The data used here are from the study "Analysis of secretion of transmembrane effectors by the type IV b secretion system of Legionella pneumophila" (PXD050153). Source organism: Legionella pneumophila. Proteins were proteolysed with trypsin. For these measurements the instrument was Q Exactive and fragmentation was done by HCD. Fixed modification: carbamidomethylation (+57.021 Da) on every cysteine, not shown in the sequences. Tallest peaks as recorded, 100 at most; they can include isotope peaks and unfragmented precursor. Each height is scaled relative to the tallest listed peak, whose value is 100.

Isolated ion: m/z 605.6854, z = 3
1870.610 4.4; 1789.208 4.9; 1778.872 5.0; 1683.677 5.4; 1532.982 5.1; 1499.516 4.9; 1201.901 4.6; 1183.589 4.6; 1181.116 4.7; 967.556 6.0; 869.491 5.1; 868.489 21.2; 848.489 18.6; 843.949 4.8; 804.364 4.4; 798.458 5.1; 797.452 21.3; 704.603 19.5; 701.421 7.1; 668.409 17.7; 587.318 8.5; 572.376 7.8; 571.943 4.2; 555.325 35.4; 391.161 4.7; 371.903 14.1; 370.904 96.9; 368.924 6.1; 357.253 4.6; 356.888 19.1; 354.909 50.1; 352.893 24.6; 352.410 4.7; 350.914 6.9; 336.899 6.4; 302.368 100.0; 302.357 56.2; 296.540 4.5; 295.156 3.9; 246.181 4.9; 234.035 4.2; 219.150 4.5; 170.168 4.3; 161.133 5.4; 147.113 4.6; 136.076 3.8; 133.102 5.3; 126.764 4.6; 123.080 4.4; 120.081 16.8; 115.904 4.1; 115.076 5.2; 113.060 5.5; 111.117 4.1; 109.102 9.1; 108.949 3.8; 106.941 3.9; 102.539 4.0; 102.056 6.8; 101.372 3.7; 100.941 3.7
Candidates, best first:
1) RADVIIEAVFENLVVK: 0.99
Elemental formula: C83H139N21O24
Monoisotopic mass: 1814.0302 Da
Explained intensity: 24%
Measured neutral mass: 1814.034 Da
Order not shown by the fragments: R1-I5, N12-V14
What each peak is:
  147.113 y1
  246.181 y2
  572.376 y5
  701.421 y6
  848.489 y7
  555.325 b5
  668.409 b6
  797.452 b7
  868.489 b8
  967.556 b9
  391.161 int FEN
  102.056 E immonium
  120.081 F immonium
  798.458 b7 iso1
  869.491 b8 iso1